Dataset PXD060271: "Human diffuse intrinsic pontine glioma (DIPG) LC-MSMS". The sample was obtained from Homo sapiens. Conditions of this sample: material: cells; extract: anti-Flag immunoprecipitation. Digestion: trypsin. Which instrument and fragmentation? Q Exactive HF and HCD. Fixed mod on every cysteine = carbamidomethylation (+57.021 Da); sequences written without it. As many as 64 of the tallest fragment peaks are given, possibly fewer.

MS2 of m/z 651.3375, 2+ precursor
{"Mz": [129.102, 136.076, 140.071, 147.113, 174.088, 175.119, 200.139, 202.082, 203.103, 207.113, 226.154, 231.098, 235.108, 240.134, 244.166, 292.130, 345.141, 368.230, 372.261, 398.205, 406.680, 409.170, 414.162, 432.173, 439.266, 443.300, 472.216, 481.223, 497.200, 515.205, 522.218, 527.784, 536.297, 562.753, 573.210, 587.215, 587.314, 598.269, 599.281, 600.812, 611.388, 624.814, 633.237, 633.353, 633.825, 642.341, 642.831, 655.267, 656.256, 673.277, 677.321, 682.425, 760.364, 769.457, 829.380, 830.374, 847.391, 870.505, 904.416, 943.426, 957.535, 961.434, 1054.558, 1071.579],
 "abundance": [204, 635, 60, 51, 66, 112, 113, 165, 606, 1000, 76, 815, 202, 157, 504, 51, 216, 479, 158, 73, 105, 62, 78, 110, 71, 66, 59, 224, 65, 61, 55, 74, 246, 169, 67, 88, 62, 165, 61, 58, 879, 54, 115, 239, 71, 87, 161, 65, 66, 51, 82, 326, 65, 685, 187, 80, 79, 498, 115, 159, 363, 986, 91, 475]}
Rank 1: TENSTSAPAAKPK, 99%
Elemental formula: C54H92N16O21
Theoretical neutral mass: 1300.6623 Da
Cleavages seen: 11 of 12
Taxon: Homo sapiens
Residues whose order the peaks leave open: P8-A9
Interpreted peaks: 147.113 (y1 +K) | 244.166 (y2 +P) | 372.261 (y3 +K) | 443.300 (y4 +A) | 611.388 (y6 +PA) | 682.425 (y7 +A) | 769.457 (y8 +S) | 870.505 (y9 +T) | 957.535 (y10 +S) | 1071.579 (y11 +N) | 536.297 (y11²⁺) | 600.812 (y12²⁺ +E) | 231.098 (b2 +TE) | 345.141 (b3 +N) | 432.173 (b4 +S) | 129.102 (y1-H2O) | 226.154 (y2-H2O) | 1054.558 (y11-NH3) | 527.784 (y11-NH3²⁺) | 414.162 (b4-H2O) | 515.205 (b5-H2O) | 673.277 (b7-H2O) | 203.103 (a2) | 642.831 (precursor-NH3²⁺) | 174.088 (int(NS-CO)) | 200.139 (int(AK)) | 202.082 (int(NS)) | 240.134 (int(APA)) | 368.230 (int(PAAK))